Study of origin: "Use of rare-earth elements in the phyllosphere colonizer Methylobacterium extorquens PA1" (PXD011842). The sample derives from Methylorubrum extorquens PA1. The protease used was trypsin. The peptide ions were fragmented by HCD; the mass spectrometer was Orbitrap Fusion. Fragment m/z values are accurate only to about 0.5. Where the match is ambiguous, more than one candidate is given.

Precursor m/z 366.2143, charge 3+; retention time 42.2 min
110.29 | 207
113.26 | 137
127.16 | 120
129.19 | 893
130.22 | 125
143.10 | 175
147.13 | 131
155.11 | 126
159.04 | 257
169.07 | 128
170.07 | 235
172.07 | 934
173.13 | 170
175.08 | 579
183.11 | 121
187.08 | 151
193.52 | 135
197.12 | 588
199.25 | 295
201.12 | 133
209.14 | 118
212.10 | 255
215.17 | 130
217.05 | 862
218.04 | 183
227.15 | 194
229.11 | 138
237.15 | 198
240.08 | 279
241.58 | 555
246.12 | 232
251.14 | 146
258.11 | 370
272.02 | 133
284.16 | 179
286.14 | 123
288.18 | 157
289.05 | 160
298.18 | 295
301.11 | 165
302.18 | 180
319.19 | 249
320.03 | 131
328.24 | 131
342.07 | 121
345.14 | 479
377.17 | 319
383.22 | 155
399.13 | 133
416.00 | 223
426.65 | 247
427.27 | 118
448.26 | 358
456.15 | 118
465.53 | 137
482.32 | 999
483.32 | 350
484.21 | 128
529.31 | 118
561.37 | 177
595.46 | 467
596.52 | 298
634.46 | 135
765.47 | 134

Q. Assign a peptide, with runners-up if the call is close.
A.
1. MISGLIHVAR: very high, 99%

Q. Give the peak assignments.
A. 175.08 y1+ | 246.12 y2+ | 345.14 y3+ | 482.32 y4+ | 241.58 y4++ | 595.46 y5+ | 298.18 y5++ | 765.47 y7+ | 383.22 y7++ | 377.17 b7++ | 229.11 y2-NH3+ | 217.05 a2+ | 426.65 y8++ or b8++